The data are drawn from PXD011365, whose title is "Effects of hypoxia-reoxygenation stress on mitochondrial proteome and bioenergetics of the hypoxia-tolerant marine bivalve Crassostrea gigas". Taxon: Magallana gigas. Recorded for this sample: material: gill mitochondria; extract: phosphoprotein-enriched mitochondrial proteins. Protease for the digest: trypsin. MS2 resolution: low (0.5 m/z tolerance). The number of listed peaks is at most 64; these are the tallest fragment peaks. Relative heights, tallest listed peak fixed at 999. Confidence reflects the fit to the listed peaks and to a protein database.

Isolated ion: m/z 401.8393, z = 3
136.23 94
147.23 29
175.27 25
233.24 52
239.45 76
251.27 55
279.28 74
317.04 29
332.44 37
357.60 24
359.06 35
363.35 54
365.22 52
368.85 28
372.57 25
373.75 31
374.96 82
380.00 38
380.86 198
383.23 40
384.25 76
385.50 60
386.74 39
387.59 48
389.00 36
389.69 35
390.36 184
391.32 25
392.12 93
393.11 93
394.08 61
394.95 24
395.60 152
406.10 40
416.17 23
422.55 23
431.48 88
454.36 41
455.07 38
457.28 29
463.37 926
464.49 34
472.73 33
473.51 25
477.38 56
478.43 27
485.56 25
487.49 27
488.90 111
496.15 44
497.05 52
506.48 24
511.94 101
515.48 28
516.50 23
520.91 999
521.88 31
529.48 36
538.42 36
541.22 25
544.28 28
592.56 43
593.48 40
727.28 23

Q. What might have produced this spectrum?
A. {"YDDM[+15.9949]ADAMKK": "99%"}

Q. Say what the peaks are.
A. 147.23 = y1, 477.38 = y4, 463.37 = y8²⁺, 520.91 = y9²⁺, 279.28 = b2, 541.22 = b4, 727.28 = b6, 511.94 = y9-H2O²⁺, 136.23 = imm(Y)

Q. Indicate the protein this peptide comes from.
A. 14-3-3 protein zeta (CGI_10014966, K1P9N7), residues 21 to 30.

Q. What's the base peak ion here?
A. Ion y9²⁺ is the peak at m/z 520.91: the last 9 residues (DDMADAMKK), charge 2+.